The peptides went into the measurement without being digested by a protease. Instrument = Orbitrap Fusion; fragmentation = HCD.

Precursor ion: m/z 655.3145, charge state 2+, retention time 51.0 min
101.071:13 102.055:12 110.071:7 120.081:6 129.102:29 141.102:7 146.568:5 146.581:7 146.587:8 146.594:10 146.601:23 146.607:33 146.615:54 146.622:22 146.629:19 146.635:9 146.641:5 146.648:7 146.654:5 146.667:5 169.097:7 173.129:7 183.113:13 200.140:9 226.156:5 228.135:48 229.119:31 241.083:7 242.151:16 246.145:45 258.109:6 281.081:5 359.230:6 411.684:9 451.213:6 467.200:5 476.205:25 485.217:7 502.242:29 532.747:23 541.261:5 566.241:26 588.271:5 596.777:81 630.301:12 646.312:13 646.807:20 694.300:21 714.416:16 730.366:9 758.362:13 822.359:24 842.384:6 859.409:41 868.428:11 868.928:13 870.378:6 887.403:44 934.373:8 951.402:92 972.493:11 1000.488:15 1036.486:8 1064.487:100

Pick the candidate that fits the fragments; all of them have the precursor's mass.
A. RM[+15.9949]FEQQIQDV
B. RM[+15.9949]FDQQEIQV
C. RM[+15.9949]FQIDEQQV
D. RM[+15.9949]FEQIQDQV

Pick B, RM[+15.9949]FDQQEIQV. Matched b and y fragment ions: 4 for A, 12 for B, 6 for C and 7 for D.

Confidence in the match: 99%
Marked peaks: 246.145 y2 +QV, 359.230 y3 +I, 451.213 b3 +RM[+15.9949]F, 566.241 b4 +D, 694.300 b5 +Q, 822.359 b6 +Q, 411.684 b6^2+, 951.402 b7 +E, 476.205 b7^2+, 1064.487 b8 +I, 532.747 b8^2+, 596.777 b9^2+ +Q, 228.135 y2-H2O, 229.119 y2-NH3, 842.384 y7-NH3, 502.242 b4-CH4SO, 630.301 b5-CH4SO, 758.362 b6-CH4SO, 887.403 b7-CH4SO, 934.373 b7-NH3, 467.200 b7-H2O^2+, 1000.488 b8-CH4SO, 1036.486 a8, 646.312 precursor-H2O^2+, 646.807 precursor-NH3^2+, 242.151 int IQ, 258.109 int QE, 101.071 immonium Q, 102.055 immonium E, 120.081 immonium F